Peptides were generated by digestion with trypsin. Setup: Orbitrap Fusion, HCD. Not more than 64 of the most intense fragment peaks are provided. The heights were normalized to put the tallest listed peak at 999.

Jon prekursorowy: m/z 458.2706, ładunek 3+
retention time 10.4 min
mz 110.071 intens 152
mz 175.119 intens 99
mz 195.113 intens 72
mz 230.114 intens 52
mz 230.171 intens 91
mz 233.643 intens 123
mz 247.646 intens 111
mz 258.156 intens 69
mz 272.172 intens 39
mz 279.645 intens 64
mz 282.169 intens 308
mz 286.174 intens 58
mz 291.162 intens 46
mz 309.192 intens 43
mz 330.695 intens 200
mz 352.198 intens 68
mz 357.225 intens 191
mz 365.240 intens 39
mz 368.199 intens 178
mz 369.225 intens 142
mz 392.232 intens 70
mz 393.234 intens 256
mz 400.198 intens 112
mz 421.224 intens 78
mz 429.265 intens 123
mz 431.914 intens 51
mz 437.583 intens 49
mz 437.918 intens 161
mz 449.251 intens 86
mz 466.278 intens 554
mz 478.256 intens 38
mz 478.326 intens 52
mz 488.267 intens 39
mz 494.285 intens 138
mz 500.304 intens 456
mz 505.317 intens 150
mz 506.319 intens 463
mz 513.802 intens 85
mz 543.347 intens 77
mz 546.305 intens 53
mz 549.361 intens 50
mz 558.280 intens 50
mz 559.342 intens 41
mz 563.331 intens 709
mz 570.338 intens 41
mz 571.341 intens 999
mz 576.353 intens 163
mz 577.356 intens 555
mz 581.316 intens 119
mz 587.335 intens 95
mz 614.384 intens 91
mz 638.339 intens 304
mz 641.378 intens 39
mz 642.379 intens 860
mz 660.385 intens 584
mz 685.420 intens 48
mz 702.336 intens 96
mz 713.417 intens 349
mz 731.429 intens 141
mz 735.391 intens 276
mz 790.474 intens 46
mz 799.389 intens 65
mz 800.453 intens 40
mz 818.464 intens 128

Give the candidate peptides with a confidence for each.
1) [TMT6plex]-GAAAAAAPPPPPR | 99%

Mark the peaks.
175.119,y1
195.113,internal PP
230.171,cleaved tag
233.643,y4++
272.172,y2
282.169,y5++
330.695,y6++
352.198,y3-NH3
369.225,y3
429.265,b3
449.251,y4-NH3
466.278,y4
500.304,b4
543.347,a5
546.305,y5-NH3
563.331,y5
571.341,b5
614.384,a6
642.379,b6
660.385,y6
685.420,a7
713.417,b7
Another precursor seems to contribute: [TMT6plex]-YLAPGSHVM[Oxidation]R (3+), giving y3 421.224, b2 506.319, y4 558.280, b3 577.356, y6 702.336, b5 731.429, y7 799.389, b6 818.464